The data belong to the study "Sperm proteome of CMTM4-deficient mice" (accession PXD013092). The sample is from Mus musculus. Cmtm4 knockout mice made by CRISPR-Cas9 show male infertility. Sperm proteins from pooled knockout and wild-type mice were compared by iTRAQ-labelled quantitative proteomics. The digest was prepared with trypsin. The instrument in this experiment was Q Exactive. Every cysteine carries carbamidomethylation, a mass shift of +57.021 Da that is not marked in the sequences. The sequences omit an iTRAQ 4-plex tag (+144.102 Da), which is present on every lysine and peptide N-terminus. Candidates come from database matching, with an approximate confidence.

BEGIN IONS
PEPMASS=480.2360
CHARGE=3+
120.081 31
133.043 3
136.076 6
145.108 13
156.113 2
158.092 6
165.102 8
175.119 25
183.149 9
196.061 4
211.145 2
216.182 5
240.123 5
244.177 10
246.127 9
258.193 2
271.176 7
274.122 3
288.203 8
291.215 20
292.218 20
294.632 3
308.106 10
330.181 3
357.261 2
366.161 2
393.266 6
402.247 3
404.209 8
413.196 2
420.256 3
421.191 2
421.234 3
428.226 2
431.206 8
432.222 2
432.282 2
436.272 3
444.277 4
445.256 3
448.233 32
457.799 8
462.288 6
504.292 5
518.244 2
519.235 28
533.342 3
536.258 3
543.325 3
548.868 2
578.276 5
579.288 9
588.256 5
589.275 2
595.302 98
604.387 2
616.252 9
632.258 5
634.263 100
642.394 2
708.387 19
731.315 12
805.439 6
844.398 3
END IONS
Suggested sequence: VCDDPLFCLR
Conf.: 99%
Calculated monoisotopic mass: 1437.6866 Da
Precursor error: -0.3 ppm
Matched intensity: 74%
Protein match: Dynein axonemal intermediate chain 2 (Dnai2, A2AC93)
Location: 450-459
Organism: Mus musculus
Annotated peaks: 120.08 F immonium, 133.04 C(cam) immonium, 145.11 intact tag, 158.09 y1-NH3+, 175.12 y1+, 183.15 internal PL-CO, 211.15 internal PL, 216.18 a1+, 244.18 b1+, 246.13 internal CL-CO, 271.18 y2-NH3+, 274.12 internal CL, 288.20 y2+, 308.11 internal FC, 404.21 b2+, 421.19 internal LFC, 431.21 y3-NH3+, 448.23 y3+, 518.24 internal PLFC, 519.24 b3+, 578.28 y4-NH3+, 595.30 y4+, 616.25 b4-H2O+, 634.26 b4+, 708.39 y5+, 731.32 b5+, 805.44 y6+, 844.40 b6+